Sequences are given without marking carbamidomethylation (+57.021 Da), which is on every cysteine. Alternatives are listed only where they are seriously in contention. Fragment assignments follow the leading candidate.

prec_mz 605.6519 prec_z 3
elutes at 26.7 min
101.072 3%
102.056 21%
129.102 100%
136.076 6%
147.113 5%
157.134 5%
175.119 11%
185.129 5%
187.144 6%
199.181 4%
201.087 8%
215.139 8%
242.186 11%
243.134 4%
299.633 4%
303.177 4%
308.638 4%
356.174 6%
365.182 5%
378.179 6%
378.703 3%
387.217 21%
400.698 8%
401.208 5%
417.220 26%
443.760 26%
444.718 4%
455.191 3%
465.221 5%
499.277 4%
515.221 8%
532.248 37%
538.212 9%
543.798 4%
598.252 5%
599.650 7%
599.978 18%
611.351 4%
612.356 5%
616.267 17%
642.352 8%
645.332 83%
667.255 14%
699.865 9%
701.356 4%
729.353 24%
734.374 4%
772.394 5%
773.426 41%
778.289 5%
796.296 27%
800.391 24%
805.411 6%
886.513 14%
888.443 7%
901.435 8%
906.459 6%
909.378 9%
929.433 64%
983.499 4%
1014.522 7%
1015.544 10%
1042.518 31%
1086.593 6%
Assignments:
y5 645.33
b8 929.43
y6 773.43
y4 532.25
b9 1042.52
y7++ 443.76
y3 417.22
b6 729.35
b7 800.39
E immonium 102.06
y6++ 387.22
prec-NH3+++ 599.98
b5 616.27
y7 886.51
int LK 242.19
y1 175.12
y8 1015.54
b12++ 699.87
int AE 201.09
int TL 215.14
b11++ 642.35
a8 901.44
b7++ 400.70
b4 515.22
prec-H2O+++ 599.65
a9 1014.52
b6-H2O++ 356.17
int TL-CO 187.14
y9 1086.59
b5-H2O 598.25
int LA-CO 157.13
int LA 185.13
a7 772.39
b6++ 365.18
b8++ 465.22
y9++ 543.80
int EL 243.13
a6 701.36
b5++ 308.64
b5-H2O++ 299.63
y2 303.18
y8-H2O++ 499.28
Q immonium 101.07
y6-NH3++ 378.70
Best match: RDNETLAELKIDNQR (0.99)
Precursor error: +3.1 ppm
Bonds covered: 11 of 14
Neutral mass: 1813.934 Da
Order not fixed by the main ion series: R1-E4

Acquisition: The sample was obtained from Homo sapiens. The sample: strain: HUVEC; material: endothelial cell lysate immunoprecipitate; treatment: untreated; time: 0 min; method: nanoLC-MS/MS Q Exactive, label-free DDA. Fragmentation: HCD.